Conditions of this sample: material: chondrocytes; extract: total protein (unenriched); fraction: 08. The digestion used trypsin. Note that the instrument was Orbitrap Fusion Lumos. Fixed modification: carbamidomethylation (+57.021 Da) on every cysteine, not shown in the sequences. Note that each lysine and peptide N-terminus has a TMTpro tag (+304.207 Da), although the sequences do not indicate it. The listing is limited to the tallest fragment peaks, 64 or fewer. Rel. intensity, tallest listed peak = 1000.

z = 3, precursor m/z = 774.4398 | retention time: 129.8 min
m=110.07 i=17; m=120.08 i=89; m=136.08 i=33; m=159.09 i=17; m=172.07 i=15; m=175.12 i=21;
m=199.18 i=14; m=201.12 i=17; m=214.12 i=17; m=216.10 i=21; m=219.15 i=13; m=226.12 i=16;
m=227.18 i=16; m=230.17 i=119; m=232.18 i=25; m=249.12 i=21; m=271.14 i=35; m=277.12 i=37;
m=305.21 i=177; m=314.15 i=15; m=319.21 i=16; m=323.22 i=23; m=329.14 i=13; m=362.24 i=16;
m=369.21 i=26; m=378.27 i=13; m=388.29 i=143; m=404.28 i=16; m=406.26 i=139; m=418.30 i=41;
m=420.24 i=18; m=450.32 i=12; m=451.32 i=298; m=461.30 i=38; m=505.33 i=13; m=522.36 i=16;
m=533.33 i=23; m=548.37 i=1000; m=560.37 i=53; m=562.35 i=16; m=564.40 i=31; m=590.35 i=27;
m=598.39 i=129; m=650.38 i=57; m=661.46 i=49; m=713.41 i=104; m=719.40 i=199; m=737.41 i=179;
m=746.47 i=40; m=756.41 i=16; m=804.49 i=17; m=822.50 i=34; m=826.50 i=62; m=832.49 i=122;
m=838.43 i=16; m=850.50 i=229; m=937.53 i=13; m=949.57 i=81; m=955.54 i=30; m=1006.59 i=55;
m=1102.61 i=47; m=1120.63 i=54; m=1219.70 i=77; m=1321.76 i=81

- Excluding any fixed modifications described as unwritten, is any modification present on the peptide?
  Yes; deamidation on N13.

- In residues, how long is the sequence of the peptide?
  Residues: 15.

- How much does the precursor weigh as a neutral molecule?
  Using (m/z − 1.00728) × 3, the mass is 2320.298 Da.

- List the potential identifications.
  TPFSLVGNVFELN[Deamidated]FK (prob. 0.99)

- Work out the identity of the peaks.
  - imm F, 120.08
- internal-GN, 172.07
- internal-SL, 201.12
- internal-NV, 214.12
- internal-FE-CO, 249.12
- internal-VGN, 271.14
- internal-FE, 277.12
- tag ion, 305.21
- a(1), 378.27
- b(1), 406.26
- y(1), 451.32
- y(2), 598.39
- b(3), 650.38
- y(3), 713.41
- b(4)-H2O, 719.40
- b(4), 737.41
- a(5), 822.50
- y(4), 826.50
- b(5)-H2O, 832.49
- b(5), 850.50
- y(5)-H2O, 937.53
- b(6), 949.57
- y(5), 955.54
- b(7), 1006.59
- y(6), 1102.61
- b(8), 1120.63
- b(9), 1219.70

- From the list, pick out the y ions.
  y1, y2, y3, y4, y5 and y6.

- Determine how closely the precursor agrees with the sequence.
  Taking 774.4394 as the calculated m/z, the error equals +0.5 ppm.